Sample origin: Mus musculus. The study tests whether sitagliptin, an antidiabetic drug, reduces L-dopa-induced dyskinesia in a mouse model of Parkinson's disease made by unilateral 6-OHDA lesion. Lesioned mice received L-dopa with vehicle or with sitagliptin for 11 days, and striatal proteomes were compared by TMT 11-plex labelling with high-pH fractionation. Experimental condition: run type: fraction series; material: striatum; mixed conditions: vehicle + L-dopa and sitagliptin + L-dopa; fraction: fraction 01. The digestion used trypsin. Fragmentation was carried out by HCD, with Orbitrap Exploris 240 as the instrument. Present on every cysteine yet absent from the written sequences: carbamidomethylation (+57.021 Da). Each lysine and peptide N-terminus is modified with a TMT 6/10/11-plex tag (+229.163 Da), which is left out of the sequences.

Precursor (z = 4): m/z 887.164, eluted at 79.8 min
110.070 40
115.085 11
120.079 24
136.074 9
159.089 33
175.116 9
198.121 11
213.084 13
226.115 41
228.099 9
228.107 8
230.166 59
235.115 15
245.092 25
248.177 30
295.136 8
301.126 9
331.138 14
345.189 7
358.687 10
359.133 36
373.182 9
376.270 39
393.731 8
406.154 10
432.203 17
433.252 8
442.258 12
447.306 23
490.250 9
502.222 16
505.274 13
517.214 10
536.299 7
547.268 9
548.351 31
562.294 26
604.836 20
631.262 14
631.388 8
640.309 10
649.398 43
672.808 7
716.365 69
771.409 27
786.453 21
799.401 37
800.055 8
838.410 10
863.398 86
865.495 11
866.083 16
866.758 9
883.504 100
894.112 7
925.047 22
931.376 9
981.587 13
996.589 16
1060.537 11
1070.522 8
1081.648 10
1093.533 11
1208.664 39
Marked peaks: 110.070 Imm-H, 120.079 Imm-F, 159.089 Imm-W, 198.121 PQ-CO internal, 213.084 PD internal, 226.115 PQ internal, 230.166 cleaved tag, 235.115 PH internal, 245.092 M(ox)P internal, 301.126 NW internal, 359.133 PM(ox)N internal, 373.182 PQF internal, 376.270 y1, 393.731 y5²⁺, 406.154 FEE internal, 433.252 y6-H2O²⁺, 442.258 y6²⁺, 447.306 y2, 502.222 PQFE internal, 505.274 b3, 548.351 y3, 562.294 b4, 604.836 y9²⁺, 631.262 PQFEE internal, 631.388 y4-H2O, 649.398 y4, 716.365 b6, 786.453 y5, 799.401 b7-CH4SO, 863.398 b7, 865.495 y6-H2O, 883.504 y6, 996.589 y7, 1208.664 y9
Peptide matches:
1) STSGPGM(ox)PM(ox)NWPQFEEWNPDLPHTTAK - 90%
Elemental formula: C152[13C]8H235N37[15N]2O48S2 | Matched intensity: 74% | Bonds covered: 12 of 26 | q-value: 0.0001 | Source protein: Protein kinase C and casein kinase substrate in neurons protein 1 (Pacsin1, Q61644) | Stretches of unproven order: S1-S3, P5-G6, P8-N18, P19-D20